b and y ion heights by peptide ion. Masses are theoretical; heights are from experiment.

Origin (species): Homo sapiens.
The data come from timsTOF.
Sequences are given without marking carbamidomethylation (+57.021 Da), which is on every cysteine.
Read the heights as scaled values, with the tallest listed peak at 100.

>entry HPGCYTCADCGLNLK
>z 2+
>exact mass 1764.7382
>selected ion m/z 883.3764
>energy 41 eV
m/z (Th)	RelativeIntensity	label
235.12	42	b2
374.24	55	y3
452.17	22	b4
487.32	39	y4
544.35	50	y5
704.38	96	y6
716.28	25	b6
819.40	25	y7
890.44	31	y8
1062.38	78	b9
1151.52	100	y10
1392.51	30	b12
1531.63	36	y13

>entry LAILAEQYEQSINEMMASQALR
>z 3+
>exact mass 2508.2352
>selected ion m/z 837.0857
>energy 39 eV
m/z (Th)	RelativeIntensity	label
288.20	57	y2
298.21	32	b3
359.24	51	y3
388.71	41	y7 2+
411.30	78	b4
454.23	52	y8 2+
482.33	44	b5
487.30	19	y4
518.75	75	y9 2+
574.33	30	y5
575.77	43	y10 2+
611.38	25	b6
632.31	66	y11 2+
645.37	100	y6
675.83	32	y12 2+
739.43	49	b7
739.86	32	y13 2+
776.41	99	y7
902.50	13	b8
907.45	33	y8
949.94	38	y16 2+
1014.46	24	y17 2+
1031.54	19	b9
1036.49	31	y9
1049.98	34	y18 2+
1106.52	33	y19 2+
1150.53	24	y10
1159.60	37	b10
1246.63	46	b11
1263.62	27	y11
1350.65	27	y12
1359.72	14	b12
1473.76	22	b13
1602.80	29	b14

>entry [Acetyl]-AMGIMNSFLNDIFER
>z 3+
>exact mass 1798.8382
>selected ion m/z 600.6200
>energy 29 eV
m/z (Th)	RelativeIntensity	label
282.66	78	y4 2+
397.20	99	y6 2+
451.23	100	y3
564.31	33	y4
679.34	60	y5
793.38	57	y6

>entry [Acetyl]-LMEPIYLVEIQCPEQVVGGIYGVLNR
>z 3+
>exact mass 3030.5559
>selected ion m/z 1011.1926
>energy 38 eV
m/z (Th)	RelativeIntensity	label
287.14	44	b2
416.18	72	b3
501.31	56	y4
558.34	54	y5
626.32	57	b5
721.40	38	y6
789.39	100	b6
830.93	93	y15 2+
834.48	49	y7
891.50	26	y8
902.47	57	b7
948.53	34	y9
951.50	59	y17 2+
1001.54	46	b8
1047.59	60	y10
1065.55	60	y19 2+
1122.10	29	y20 2+
1130.58	32	b9
1146.66	20	y11
1243.66	28	b10
1274.72	41	y12
1371.72	18	b11
1373.22	24	y24 2+

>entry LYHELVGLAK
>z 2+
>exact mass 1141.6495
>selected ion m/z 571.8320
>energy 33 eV
m/z (Th)	RelativeIntensity	label
388.26	25	y4
414.21	21	b3
487.32	21	y5
543.26	27	b4
600.41	50	y6
656.34	23	b5
729.45	100	y7
755.41	23	b6
812.43	33	b7
866.51	36	y8
925.51	10	b8
1029.57	10	y9

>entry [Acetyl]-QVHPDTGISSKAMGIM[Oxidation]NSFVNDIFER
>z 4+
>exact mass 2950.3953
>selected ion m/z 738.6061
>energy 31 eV
m/z (Th)	RelativeIntensity	label
304.16	21	y2
397.20	25	y6 2+
446.73	23	y7 2+
451.23	39	y3
520.26	6	y8 2+
563.78	14	y9 2+
564.31	18	y4
619.28	19	b5
632.32	10	b12 2+
679.34	18	y5
697.84	12	b13 2+
720.33	13	b6
750.86	19	y12 2+
777.35	8	b7
782.89	3	b15 2+
793.38	100	y6
844.89	10	y14 2+
856.41	21	b16 2+
892.45	33	y7
913.43	14	b17 2+
956.95	34	b18 2+
987.97	13	y17 2+
1030.48	20	b19 2+
1031.49	24	y18 2+
1039.52	24	y8
1080.02	11	b20 2+
1126.55	13	y9
1137.04	4	b21 2+
1194.55	6	b22 2+
1224.58	5	y22 2+
1251.09	5	b23 2+